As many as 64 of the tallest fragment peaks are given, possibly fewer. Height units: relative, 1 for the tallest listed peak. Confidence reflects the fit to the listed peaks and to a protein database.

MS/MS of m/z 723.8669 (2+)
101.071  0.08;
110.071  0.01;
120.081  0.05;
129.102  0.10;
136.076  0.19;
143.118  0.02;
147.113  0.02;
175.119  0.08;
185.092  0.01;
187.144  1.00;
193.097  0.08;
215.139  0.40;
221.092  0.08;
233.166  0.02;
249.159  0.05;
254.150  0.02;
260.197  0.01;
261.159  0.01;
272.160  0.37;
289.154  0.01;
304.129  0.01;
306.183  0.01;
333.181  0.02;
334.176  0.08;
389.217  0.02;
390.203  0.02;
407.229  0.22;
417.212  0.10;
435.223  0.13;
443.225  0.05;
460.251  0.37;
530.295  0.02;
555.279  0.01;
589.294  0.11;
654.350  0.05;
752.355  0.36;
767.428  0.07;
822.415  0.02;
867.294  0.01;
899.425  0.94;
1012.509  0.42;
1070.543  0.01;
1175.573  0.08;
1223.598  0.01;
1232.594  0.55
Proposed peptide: TLGYIFYEPSTR (confident)
Chemical formula: C68H99N15O20
Theoretical neutral mass: 1445.7191 Da
Bond coverage: 8 of 11
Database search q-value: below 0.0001
Protein: Aspartate carbamoyltransferase (pyrB, A0A060HIK2)
Position in protein: 47-58
Order taken from the database: T1-L2, P9-T11
Ion assignments: 120.081 imm(F) | 136.076 imm(Y) | 175.119 y1 | 185.092 int. PS | 187.144 a2 | 193.097 int. GY-CO | 215.139 b2 | 221.092 int. GY | 233.166 int. IF-CO | 254.150 b3-H2O | 261.159 int. IF | 272.160 b3 | 334.176 int. LGY | 407.229 a4 | 417.212 b4-H2O | 435.223 b4 | 443.225 y4-NH3 | 460.251 y4 | 530.295 b5-H2O | 589.294 y5 | 752.355 y6 | 899.425 y7 | 1012.509 y8 | 1175.573 y9 | 1232.594 y10

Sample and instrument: Material from Nitrososphaera viennensis EN76 was analysed. Recorded for this sample: strain: EN76; material: cells; treatment: copper limitation (TETA chelator); time: 13 days; extract: TRIzol protein extract. Proteolysis was carried out with trypsin. Spectrometer: Q Exactive Plus. Charge deconvolution was applied to those fragments whose charge was readable.